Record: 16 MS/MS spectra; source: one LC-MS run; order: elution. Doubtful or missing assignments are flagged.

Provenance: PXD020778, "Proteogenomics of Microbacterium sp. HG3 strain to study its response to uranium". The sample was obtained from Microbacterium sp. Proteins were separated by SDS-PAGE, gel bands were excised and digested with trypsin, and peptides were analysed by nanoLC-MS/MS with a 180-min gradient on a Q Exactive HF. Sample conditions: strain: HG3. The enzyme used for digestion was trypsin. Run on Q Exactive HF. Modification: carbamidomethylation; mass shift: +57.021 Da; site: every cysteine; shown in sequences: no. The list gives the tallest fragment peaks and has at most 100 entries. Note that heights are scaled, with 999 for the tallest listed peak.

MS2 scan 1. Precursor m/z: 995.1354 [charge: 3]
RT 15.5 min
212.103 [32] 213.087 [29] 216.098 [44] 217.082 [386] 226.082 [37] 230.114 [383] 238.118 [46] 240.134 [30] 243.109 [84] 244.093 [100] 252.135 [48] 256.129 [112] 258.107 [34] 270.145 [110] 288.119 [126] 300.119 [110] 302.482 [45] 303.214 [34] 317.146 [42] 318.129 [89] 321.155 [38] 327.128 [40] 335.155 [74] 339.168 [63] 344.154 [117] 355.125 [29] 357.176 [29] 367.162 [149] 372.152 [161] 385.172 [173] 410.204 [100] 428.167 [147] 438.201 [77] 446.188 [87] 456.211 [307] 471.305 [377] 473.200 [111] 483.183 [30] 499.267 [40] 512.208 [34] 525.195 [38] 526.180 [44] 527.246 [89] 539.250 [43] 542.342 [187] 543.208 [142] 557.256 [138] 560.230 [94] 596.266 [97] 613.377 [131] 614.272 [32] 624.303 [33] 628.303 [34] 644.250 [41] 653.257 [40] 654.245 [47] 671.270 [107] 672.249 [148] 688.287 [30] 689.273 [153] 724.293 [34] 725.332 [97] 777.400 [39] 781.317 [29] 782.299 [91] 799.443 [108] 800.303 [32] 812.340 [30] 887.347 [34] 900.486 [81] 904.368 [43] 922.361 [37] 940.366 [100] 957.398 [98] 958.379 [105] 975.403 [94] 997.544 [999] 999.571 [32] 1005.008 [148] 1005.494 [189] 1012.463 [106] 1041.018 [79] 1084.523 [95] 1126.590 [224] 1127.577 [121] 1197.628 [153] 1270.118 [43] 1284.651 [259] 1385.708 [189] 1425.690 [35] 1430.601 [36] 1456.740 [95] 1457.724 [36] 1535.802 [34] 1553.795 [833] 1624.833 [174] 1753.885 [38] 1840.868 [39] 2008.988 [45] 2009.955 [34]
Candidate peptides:
  SETQNEQSAPASEAPATSAEPTGEAAPARK - 0.99
Modifications: none
Calculated monoisotopic mass: 2982.3803 Da
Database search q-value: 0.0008
Peak assignments:
| m/z | ion |
|---|---|
| 303.214 | y2 |
| 471.305 | y4 |
| 542.342 | y5 |
| 613.377 | y6 |
| 799.443 | y8 |
| 900.486 | y9 |
| 997.544 | y10 |
| 1126.590 | y11 |
| 1197.628 | y12 |
| 1284.651 | y13 |
| 1385.708 | y14 |
| 1456.740 | y15 |
| 1553.795 | y16 |
| 777.400 | y16++ |
| 1624.833 | y17 |
| 1753.885 | y18 |
| 2008.988 | y21 |
| 1005.008 | y21++ |
| 217.082 | b2 |
| 318.129 | b3 |
| 446.188 | b4 |
| 560.230 | b5 |
| 689.273 | b6 |
| 904.368 | b8 |
| 975.403 | b9 |
| 1430.601 | b14 |
| 1535.802 | y16-H2O |
| 300.119 | b3-H2O |
| 543.208 | b5-NH3 |
| 671.270 | b6-H2O |
| 672.249 | b6-NH3 |
| 800.303 | b7-NH3 |
| 887.347 | b8-NH3 |
| 957.398 | b9-H2O |
| 958.379 | b9-NH3 |
| 212.103 | internal TQ-H2O |
| 216.098 | internal QS |
| 226.082 | internal NE-H2O |
| 230.114 | internal TQ |
| 238.118 | internal SAP-H2O |
| 240.134 | internal APA |
| 243.109 | internal QN |
| 244.093 | internal NE |
| 252.135 | internal PAT-H2O |
| 256.129 | internal SAP |
| 258.107 | internal EQ |
| 270.145 | internal PAT |
| 288.119 | internal ASE |
| 344.154 | internal TQN |
| 357.176 | internal PATS |
| 372.152 | internal QNE |
| 385.172 | internal PASE |
| 456.211 | internal PASEA |
| 473.200 | internal ETQN |
| 527.246 | internal PTGEAA |
| 557.256 | internal PATSAE |

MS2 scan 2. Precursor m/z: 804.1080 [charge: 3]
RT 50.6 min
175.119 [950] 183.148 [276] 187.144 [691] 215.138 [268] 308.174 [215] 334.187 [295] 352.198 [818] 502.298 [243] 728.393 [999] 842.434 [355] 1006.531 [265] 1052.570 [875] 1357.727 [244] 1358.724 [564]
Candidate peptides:
  LTHPPRELVGAGEPLNPEVIDR with an M+1 precursor - 0.90
Modifications: none
Calculated monoisotopic mass: 2408.2812 Da
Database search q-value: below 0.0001
Peak assignments:
| m/z | ion |
|---|---|
| 175.119 | y1 |
| 502.298 | y4 |
| 728.393 | y6 |
| 842.434 | y7 |
| 1052.570 | y9 |
| 215.138 | b2 |
| 352.198 | b3 |
| 1357.727 | b13 |
| 334.187 | b3-H2O |
| 187.144 | a2 |
| 1358.724 | b13 iso1 |

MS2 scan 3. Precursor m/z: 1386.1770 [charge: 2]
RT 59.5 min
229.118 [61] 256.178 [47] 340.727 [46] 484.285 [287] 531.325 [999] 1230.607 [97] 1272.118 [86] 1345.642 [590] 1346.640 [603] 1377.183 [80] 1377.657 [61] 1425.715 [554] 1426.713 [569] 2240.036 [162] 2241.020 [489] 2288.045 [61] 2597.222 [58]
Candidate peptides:
  VEVRPASQFSEDYTSKNWDVSGLR with an M+1 precursor - 0.55
Peak assignments:
| m/z | ion |
|---|---|
| 531.325 | y5 |
| 1425.715 | y12 |
| 229.118 | b2 |
| 484.285 | b4 |
| 1230.607 | b11 |
| 1345.642 | b12 |
| 2240.036 | b19 |
| 256.178 | internal VR |
| 1346.640 | b12 iso1 |
| 1426.713 | y12 iso1 |

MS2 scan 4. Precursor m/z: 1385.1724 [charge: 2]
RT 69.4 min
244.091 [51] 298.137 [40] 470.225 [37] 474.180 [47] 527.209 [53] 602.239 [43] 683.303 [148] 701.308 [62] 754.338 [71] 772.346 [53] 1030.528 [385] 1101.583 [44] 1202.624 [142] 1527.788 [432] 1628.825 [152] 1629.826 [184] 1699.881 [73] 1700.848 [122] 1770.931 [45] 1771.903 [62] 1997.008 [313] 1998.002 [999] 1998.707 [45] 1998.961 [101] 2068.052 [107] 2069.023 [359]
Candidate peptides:
  GADETAGVAPEAATPEVTAPQGPVTFER with an M+1 precursor - 0.90
Modifications: none
Calculated monoisotopic mass: 2767.3301 Da
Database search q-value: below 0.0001
Peak assignments:
| m/z | ion |
|---|---|
| 1030.528 | y9 |
| 1101.583 | y10 |
| 1202.624 | y11 |
| 1527.788 | y14 |
| 1628.825 | y15 |
| 1699.881 | y16 |
| 1770.931 | y17 |
| 1997.008 | y19 |
| 2068.052 | y20 |
| 244.091 | b3 |
| 474.180 | b5 |
| 602.239 | b7 |
| 701.308 | b8 |
| 772.346 | b9 |
| 527.209 | b6-H2O |
| 683.303 | b8-H2O |
| 754.338 | b9-H2O |
| 470.225 | internal PEAAT |
| 1629.826 | y15 iso1 |
| 1998.002 | y19 iso1 |

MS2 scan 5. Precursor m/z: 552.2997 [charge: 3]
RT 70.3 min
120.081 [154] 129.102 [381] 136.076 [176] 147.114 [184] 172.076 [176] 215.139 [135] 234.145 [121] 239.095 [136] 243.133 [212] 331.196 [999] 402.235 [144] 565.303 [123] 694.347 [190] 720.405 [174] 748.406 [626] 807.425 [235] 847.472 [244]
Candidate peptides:
  SIRDYLVLEYAPSK with an M+1 precursor - 0.99
Modifications: none
Calculated monoisotopic mass: 1652.8774 Da
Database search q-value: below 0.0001
Peak assignments:
| m/z | ion |
|---|---|
| 147.114 | y1 |
| 234.145 | y2 |
| 331.196 | y3 |
| 402.235 | y4 |
| 565.303 | y5 |
| 694.347 | y6 |
| 807.425 | y7 |
| 748.406 | b6 |
| 847.472 | b7 |
| 129.102 | y1-H2O |
| 720.405 | a6 |
| 215.139 | internal LE-CO |
| 243.133 | internal LE |
| 136.076 | imm Y |

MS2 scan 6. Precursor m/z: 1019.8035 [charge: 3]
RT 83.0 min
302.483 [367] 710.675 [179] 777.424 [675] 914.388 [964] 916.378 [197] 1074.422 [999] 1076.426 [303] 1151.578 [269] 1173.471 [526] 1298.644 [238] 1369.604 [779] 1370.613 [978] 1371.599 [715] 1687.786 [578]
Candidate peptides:
  LAAQYPQHEIFCLDPVVCPCSTMYR with an M+2 precursor - 0.90
Modifications: only the fixed ones
Calculated monoisotopic mass: 3054.3860 Da
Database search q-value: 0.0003
Peak assignments:
| m/z | ion |
|---|---|
| 914.388 | y7 |
| 1074.422 | y8 |
| 1173.471 | y9 |
| 1369.604 | y11 |
| 1151.578 | b10 |
| 1298.644 | b11 |
| 1370.613 | y11 iso1 |

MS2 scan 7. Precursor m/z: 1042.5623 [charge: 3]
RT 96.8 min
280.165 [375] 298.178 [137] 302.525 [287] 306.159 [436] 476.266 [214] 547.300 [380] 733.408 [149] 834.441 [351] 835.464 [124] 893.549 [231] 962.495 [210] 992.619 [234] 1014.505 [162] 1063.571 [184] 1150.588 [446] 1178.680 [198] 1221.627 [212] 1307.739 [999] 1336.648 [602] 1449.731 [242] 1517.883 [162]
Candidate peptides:
  ALAARPSLLVADEPISALDASTQTSVAGLMR with an M+1 precursor - 0.99
Modifications: none
Calculated monoisotopic mass: 3123.6598 Da
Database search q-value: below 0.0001
Peak assignments:
| m/z | ion |
|---|---|
| 306.159 | y2 |
| 476.266 | y4 |
| 547.300 | y5 |
| 733.408 | y7 |
| 834.441 | y8 |
| 962.495 | y9 |
| 1063.571 | y10 |
| 1150.588 | y11 |
| 1221.627 | y12 |
| 1336.648 | y13 |
| 1449.731 | y14 |
| 893.549 | b9 |
| 992.619 | b10 |
| 1178.680 | b12 |
| 1307.739 | b13 |
| 1517.883 | b15 |
| 280.165 | internal PSL-H2O |
| 298.178 | internal PSL |

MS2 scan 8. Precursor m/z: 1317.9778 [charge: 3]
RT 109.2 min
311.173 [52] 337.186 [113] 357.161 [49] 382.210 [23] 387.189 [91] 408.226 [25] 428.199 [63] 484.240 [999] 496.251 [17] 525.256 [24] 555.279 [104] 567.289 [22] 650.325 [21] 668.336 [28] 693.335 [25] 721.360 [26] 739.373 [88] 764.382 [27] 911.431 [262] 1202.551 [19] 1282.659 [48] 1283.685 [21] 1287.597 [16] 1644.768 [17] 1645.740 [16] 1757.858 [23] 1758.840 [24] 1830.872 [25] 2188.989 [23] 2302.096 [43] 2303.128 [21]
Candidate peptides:
  APAAAGQTAPEFGLPFTAEQYHQAITDAAIPCVAPPAAE with an M+2 precursor - 0.85
Modifications: only the fixed ones
Calculated monoisotopic mass: 3948.8993 Da
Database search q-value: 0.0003
Peak assignments:
| m/z | ion |
|---|---|
| 387.189 | y4 |
| 484.240 | y5 |
| 555.279 | y6 |
| 911.431 | y9 |
| 311.173 | b4 |
| 382.210 | b5 |
| 567.289 | b7 |
| 668.336 | b8 |
| 739.373 | b9 |
| 1282.659 | b14 |
| 650.325 | b8-H2O |
| 721.360 | b9-H2O |
| 337.186 | internal APPA |
| 357.161 | internal PCV |
| 428.199 | internal PCVA |
| 496.251 | internal PAAAGQ |

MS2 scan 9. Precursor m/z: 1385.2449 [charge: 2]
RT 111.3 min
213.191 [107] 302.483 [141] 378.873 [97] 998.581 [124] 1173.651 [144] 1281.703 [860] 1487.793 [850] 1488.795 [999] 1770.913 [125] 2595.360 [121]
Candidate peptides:
  AIPNFTVVRPADANETAATWLEILR with an M+1 precursor - 0.60
Peak assignments:
| m/z | ion |
|---|---|
| 1487.793 | y13 |
| 1770.913 | y16 |
| 998.581 | b9 |
| 1281.703 | b12 |
| 1488.795 | y13 iso1 |

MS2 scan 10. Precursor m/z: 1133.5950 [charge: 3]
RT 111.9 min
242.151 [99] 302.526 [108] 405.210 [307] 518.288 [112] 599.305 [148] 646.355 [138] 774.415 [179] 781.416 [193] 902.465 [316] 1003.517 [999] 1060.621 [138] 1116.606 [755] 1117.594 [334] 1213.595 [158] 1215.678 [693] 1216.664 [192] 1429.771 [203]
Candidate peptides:
  AGIEDITVTNQAIANLDGTADVVITQQQLTER with an M+1 precursor - 0.85
Modifications: none
Calculated monoisotopic mass: 3396.7373 Da
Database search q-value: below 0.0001
Peak assignments:
| m/z | ion |
|---|---|
| 405.210 | y3 |
| 518.288 | y4 |
| 646.355 | y5 |
| 774.415 | y6 |
| 902.465 | y7 |
| 1003.517 | y8 |
| 1116.606 | y9 |
| 1215.678 | y10 |
| 1429.771 | y12 |
| 242.151 | b3 |
| 599.305 | b6 |
| 1213.595 | b12 |
| 781.416 | b8-H2O |

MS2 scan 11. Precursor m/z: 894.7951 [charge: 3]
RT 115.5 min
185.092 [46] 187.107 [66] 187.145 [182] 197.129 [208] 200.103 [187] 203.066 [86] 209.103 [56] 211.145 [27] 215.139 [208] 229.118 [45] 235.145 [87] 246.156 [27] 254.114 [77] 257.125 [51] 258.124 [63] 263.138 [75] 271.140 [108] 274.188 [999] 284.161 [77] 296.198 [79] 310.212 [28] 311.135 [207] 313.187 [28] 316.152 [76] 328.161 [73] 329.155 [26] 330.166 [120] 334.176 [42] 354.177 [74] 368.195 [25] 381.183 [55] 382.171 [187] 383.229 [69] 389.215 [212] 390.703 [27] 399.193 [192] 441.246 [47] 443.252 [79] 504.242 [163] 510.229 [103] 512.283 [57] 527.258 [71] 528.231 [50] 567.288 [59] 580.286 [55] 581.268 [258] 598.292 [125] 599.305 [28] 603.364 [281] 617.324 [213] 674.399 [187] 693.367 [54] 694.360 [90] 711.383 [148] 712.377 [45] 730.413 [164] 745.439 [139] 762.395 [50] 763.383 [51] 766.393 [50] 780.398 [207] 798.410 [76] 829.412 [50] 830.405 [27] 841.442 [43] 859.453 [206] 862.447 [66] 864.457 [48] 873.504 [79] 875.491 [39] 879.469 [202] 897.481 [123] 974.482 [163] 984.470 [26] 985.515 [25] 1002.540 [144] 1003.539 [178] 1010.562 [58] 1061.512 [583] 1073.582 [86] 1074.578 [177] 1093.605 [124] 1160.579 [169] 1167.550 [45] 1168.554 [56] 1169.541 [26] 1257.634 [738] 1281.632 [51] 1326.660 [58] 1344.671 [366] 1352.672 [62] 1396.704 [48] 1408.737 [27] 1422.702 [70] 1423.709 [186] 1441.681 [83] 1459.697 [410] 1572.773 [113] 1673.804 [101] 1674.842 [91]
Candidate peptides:
  VYAFGDRTGEALAAWAEQAAPLFAR with an M+1 precursor - 0.90
Modifications: none
Calculated monoisotopic mass: 2680.3398 Da
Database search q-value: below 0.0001
Peak assignments:
| m/z | ion |
|---|---|
| 246.156 | y2 |
| 603.364 | y5 |
| 674.399 | y6 |
| 745.439 | y7 |
| 873.504 | y8 |
| 1002.540 | y9 |
| 1073.582 | y10 |
| 263.138 | b2 |
| 334.176 | b3 |
| 1167.550 | b11 |
| 1422.702 | b14 |
| 985.515 | y9-NH3 |
| 235.145 | a2 |
| 1003.539 | y9 iso1 |
| 1074.578 | y10 iso1 |
| 1168.554 | b11 iso1 |
| 1423.709 | b14 iso1 |

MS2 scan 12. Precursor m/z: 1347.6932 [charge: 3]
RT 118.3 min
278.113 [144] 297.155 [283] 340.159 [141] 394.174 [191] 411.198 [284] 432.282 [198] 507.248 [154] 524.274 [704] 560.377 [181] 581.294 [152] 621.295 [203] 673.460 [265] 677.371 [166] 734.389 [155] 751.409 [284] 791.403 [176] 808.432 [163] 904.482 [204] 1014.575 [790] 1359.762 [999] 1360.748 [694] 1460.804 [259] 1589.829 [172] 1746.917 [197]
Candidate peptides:
  INPQANLGIGPPITDGFYYDFGVETPFTPEDIKAITK with an M+2 precursor - 0.90
Modifications: none
Calculated monoisotopic mass: 4038.0303 Da
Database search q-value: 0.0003
Peak assignments:
| m/z | ion |
|---|---|
| 432.282 | y4 |
| 560.377 | y5 |
| 673.460 | y6 |
| 1014.575 | y9 |
| 1359.762 | y12 |
| 1460.804 | y13 |
| 1589.829 | y14 |
| 751.409 | b7 |
| 808.432 | b8 |
| 507.248 | b5-NH3 |
| 621.295 | b6-NH3 |
| 734.389 | b7-NH3 |
| 791.403 | b8-NH3 |
| 904.482 | b9-NH3 |
| 297.155 | internal PQA |
| 340.159 | internal NPQ |
| 411.198 | internal NPQA |
| 524.274 | internal PPITD |
| 581.294 | internal PPITDG |

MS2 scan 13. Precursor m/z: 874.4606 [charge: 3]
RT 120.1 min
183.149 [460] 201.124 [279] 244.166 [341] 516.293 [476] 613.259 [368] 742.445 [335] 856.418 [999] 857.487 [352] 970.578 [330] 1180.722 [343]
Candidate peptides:
  QWGVHAAGVIMSSDPLLDIIPIMR with an M+2 precursor - 0.30
  Q(+0.98)WGVHAAGVIMSSDPLLDIIPIMR with an M+1 precursor - 0.25
Peak assignments (top candidate):
| m/z | ion |
|---|---|
| 516.293 | y4 |
| 857.487 | y7 |
| 970.578 | y8 |
| 1180.722 | y10 |

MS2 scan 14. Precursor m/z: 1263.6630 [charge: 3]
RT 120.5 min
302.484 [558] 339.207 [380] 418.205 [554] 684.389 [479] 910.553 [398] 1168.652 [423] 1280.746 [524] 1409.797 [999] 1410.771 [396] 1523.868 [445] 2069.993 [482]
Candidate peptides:
  DKLVEVLLEQIEIPVPPQLIEDEVHN(+0.98)HLEGEGR with an M+1 precursor - 0.30
  DKLVEVLLEQ(+0.98)IEIPVPPQLIEDEVHNHLEGEGR with an M+1 precursor - 0.20
  DKLVEVLLEQIEIPVPPQ(+0.98)LIEDEVHNHLEGEGR with an M+1 precursor - 0.10
Peak assignments (top candidate):
| m/z | ion |
|---|---|
| 418.205 | y4 |
| 2069.993 | y18 |
| 684.389 | b6 |
| 910.553 | b8 |
| 1280.746 | b11 |
| 1409.797 | b12 |
| 339.207 | b3-H2O |

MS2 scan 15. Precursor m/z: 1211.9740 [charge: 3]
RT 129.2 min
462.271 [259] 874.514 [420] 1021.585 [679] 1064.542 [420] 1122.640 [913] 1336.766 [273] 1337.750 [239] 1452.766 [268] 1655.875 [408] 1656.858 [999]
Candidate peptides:
  KGIYPNLDYPSGPAYNLIGFDTLTFTPLFVAAR with an M+2 precursor - 0.55
Peak assignments:
| m/z | ion |
|---|---|
| 874.514 | y8 |
| 1021.585 | y9 |
| 1122.640 | y10 |
| 1336.766 | y12 |
| 1655.875 | y15 |
| 462.271 | b4 |
| 1064.542 | b9 |

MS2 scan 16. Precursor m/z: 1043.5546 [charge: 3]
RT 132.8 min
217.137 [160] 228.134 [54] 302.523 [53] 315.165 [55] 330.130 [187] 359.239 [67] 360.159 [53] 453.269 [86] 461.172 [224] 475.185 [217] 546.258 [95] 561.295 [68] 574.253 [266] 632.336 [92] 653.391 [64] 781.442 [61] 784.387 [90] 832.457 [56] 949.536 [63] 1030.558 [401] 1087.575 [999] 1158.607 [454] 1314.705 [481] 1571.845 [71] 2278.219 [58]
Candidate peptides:
  MIDDVP(+15.99)ILESLQSVGSIGVAGPTSLASDALR with an M+1 precursor - 0.90
Modifications: oxidation on P6
Calculated monoisotopic mass: 3126.6118 Da
Peak assignments:
| m/z | ion |
|---|---|
| 359.239 | y3 |
| 561.295 | y5 |
| 632.336 | y6 |
| 832.457 | y8 |
| 1030.558 | y10 |
| 1087.575 | y11 |
| 1158.607 | y12 |
| 1314.705 | y14 |
| 1571.845 | y17 |
| 360.159 | b3 |
| 475.185 | b4 |
| 574.253 | b5 |
| 217.137 | a2 |
| 546.258 | a5 |
| 228.134 | internal GVA |
| 315.165 | internal QSV |
| 330.130 | internal DDV |